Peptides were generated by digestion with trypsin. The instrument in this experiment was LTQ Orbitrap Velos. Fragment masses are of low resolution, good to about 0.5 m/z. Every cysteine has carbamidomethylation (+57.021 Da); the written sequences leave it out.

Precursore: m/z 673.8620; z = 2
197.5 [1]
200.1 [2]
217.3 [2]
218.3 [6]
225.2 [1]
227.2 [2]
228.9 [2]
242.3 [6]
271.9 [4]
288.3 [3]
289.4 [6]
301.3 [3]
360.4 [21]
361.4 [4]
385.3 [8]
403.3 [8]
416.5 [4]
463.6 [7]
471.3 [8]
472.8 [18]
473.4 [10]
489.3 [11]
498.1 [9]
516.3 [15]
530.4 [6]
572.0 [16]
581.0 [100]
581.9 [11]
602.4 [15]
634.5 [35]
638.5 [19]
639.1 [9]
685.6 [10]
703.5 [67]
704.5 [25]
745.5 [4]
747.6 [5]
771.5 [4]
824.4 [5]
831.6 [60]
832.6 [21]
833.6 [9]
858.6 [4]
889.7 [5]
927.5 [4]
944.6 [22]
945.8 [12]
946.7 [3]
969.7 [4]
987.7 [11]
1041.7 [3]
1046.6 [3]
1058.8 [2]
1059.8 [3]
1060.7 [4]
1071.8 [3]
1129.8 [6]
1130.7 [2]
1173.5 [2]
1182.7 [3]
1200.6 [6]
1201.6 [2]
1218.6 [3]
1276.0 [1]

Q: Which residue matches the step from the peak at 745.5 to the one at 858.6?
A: The gap is 113.1, which matches leucine or isoleucine (L/I), residue mass 113.1.

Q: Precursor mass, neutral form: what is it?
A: Computed: 1345.709 Da. Method: (m/z − 1.00728) × 2.

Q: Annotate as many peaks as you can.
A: 218.3 (y2), 288.3 (b3), 289.4 (y3), 360.4 (y4), 361.4 (y4 M+1), 385.3 (b4-H2O), 403.3 (b4), 416.5 (y8²⁺), 471.3 (y5-H2O), 472.8 (y9²⁺), 489.3 (y5), 498.1 (b5-H2O), 516.3 (b5), 572.0 (y11-H2O²⁺), 581.0 (y11²⁺), 602.4 (y6), 638.5 (y12²⁺), 685.6 (y7-H2O), 703.5 (y7), 704.5 (y7 M+1), 745.5 (b7), 831.6 (y8), 832.6 (y8 M+1), 858.6 (b8), 927.5 (y9-NH3), 944.6 (y9), 945.8 (y9 M+1), 969.7 (b9-H2O), 987.7 (b9), 1058.8 (b10), 1059.8 (y10), 1129.8 (b11), 1130.7 (b11 M+1), 1182.7 (b12-H2O), 1200.6 (b12), 1201.6 (b12 M+1)

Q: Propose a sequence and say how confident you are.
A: ADTDLKTLEAAAK
Confidence: secure, 99%

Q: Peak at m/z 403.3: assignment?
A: m/z: 403.3 | Ion: b4 | Description: the first 4 residues (ADTD), charge 1+